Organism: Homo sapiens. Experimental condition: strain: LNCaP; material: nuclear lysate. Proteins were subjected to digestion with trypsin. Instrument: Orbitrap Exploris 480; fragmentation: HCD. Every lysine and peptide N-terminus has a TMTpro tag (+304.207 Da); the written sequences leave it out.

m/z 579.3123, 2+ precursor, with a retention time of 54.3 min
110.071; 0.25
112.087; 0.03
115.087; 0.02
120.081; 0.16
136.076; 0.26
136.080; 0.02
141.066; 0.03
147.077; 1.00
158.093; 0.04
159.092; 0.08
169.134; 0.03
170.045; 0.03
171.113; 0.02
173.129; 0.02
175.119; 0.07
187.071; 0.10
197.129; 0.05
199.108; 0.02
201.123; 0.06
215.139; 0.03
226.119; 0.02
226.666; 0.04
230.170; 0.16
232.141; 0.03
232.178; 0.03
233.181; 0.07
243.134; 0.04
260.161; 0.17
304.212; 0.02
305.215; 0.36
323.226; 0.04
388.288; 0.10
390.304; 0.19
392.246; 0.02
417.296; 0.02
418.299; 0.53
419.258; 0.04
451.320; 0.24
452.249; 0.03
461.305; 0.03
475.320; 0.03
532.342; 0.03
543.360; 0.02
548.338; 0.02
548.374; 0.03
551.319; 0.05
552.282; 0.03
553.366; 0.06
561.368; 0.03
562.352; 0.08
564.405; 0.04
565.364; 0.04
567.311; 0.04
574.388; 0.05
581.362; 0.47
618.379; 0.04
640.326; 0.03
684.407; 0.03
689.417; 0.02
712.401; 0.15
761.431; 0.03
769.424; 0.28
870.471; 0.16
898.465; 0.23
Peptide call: LYMGEIQ (very high)
Modified residues: only the fixed ones
Chemical formula: C46[13C]7H85N9[15N]2O15S
Matched intensity: 62%
Taxon: Homo sapiens
Explained peaks:
110.071; 0.25 (unknown)
112.087; 0.03 (unknown)
115.087; 0.02 (unknown)
120.081; 0.16 (unknown)
136.076; 0.26 (imm Y)
136.080; 0.02 (unknown)
141.066; 0.03 (unknown)
147.077; 1.00 (y1+)
158.093; 0.04 (unknown)
159.092; 0.08 (unknown)
169.134; 0.03 (unknown)
170.045; 0.03 (unknown)
171.113; 0.02 (unknown)
173.129; 0.02 (unknown)
175.119; 0.07 (unknown)
187.071; 0.10 (internal-GE)
197.129; 0.05 (unknown)
199.108; 0.02 (unknown)
201.123; 0.06 (unknown)
215.139; 0.03 (unknown)
226.119; 0.02 (unknown)
226.666; 0.04 (unknown)
230.170; 0.16 (unknown)
232.141; 0.03 (unknown)
232.178; 0.03 (unknown)
233.181; 0.07 (unknown)
243.134; 0.04 (y2-NH3+)
260.161; 0.17 (y2+)
304.212; 0.02 (unknown)
305.215; 0.36 (tag ion)
323.226; 0.04 (unknown)
388.288; 0.10 (unknown)
390.304; 0.19 (a1+)
392.246; 0.02 (unknown)
417.296; 0.02 (unknown)
418.299; 0.53 (b1+)
419.258; 0.04 (unknown)
451.320; 0.24 (unknown)
452.249; 0.03 (unknown)
461.305; 0.03 (unknown)
475.320; 0.03 (unknown)
532.342; 0.03 (unknown)
543.360; 0.02 (unknown)
548.338; 0.02 (unknown)
548.374; 0.03 (unknown)
551.319; 0.05 (unknown)
552.282; 0.03 (unknown)
553.366; 0.06 (a2+)
561.368; 0.03 (unknown)
562.352; 0.08 (unknown)
564.405; 0.04 (unknown)
565.364; 0.04 (unknown)
567.311; 0.04 (unknown)
574.388; 0.05 (unknown)
581.362; 0.47 (b2+)
618.379; 0.04 (unknown)
640.326; 0.03 (unknown)
684.407; 0.03 (a3+)
689.417; 0.02 (unknown)
712.401; 0.15 (b3+)
761.431; 0.03 (unknown)
769.424; 0.28 (b4+)
870.471; 0.16 (a5+)
898.465; 0.23 (b5+)